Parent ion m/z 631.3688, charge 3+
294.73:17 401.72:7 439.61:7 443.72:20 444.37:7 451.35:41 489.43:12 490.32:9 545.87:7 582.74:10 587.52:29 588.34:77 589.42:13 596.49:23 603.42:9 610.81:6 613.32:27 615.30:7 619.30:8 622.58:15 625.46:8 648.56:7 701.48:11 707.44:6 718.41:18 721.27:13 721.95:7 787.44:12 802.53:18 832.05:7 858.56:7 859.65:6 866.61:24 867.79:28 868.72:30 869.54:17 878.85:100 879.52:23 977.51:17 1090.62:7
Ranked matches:
1) (+304.21)-GQLDC(+57.02)VITLHK(+304.21) (confidence 0.99)
Mods: a TMTpro tag on the N-terminus, carbamidomethylation on C5 and a TMTpro tag on K11; Matched intensity: 47%; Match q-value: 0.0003; From protein: Outer kinetochore KNL1 complex subunit KNL1 (KNL1, Q8NG31); Residues: 1403-1413
Fragment assignments:
588.34  y2+
451.35  y1+
587.52  b8-H2O++
596.49  b8++
718.41  b4+
802.53  y4+
294.73  y2++
977.51  b6+
721.27  b10++
589.42  y2+ isotope
489.43  b6++
701.48  y3+
603.42  b3+
625.46  parent-H2O+++
1090.62  b7+
401.72  y4++
439.61  b5++
545.87  b7++

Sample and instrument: The sample analysed here came from Homo sapiens. The study asks which host proteins associate with Zika virus subgenomic flaviviral RNA (sfRNA) during infection. HEK293 cells expressing a BoxB-tagged sfRNA or a control RNA motif together with the BASU biotin ligase were infected with Zika virus or mock-infected, and biotinylated proteins were captured on streptavidin and quantified by isobaric-labelled LC-MS/MS. Sample details: strain: HEK293; material: streptavidin pulldown of cell lysate; extract: biotinylated proteins (BASU proximity labelling, streptavidin enrichment); mixed conditions: ZIKV sfRNA-BoxB or control RNA motif, Zika virus or mock infection. Proteolysis was carried out with trypsin. The peptide ions were fragmented by CID; the mass spectrometer was Q Exactive HF. The fragment scans are low resolution (about ±0.5 m/z).